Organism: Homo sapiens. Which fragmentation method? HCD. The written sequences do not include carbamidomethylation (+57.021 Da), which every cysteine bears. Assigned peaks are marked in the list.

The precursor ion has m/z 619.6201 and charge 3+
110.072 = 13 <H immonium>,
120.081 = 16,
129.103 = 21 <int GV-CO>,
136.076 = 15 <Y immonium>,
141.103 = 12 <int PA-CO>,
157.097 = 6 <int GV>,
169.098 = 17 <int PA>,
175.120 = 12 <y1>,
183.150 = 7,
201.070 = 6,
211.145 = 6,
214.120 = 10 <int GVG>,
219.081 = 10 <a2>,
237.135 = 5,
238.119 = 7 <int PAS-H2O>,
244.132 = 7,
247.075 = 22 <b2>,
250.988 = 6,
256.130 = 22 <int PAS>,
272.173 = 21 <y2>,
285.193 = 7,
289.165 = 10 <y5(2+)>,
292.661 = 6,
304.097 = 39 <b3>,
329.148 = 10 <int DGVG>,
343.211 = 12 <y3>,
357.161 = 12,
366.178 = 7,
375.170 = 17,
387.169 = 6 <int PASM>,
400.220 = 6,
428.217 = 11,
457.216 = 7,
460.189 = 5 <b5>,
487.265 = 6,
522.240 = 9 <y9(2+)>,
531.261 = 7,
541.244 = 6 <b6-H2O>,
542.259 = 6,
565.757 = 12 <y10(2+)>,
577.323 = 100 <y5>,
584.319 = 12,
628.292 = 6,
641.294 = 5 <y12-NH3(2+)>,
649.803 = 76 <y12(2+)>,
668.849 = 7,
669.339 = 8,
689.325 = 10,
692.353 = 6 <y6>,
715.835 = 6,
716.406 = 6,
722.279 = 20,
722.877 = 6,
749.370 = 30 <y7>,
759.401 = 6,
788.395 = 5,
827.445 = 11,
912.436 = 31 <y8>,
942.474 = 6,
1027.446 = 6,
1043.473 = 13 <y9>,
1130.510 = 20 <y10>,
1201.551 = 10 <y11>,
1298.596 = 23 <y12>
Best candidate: MDGVGVPASMYGDPHAPR
Match confidence: firm, 99%
Close rivals: none close
Mods: none | Calculated mass: 1855.8345 Da | Precursor mass error: +2.1 ppm | From protein: Homeobox protein Meis2 (MEIS2, O14770) | Residues: 14-31 | Precursor neutral mass: 1855.838 Da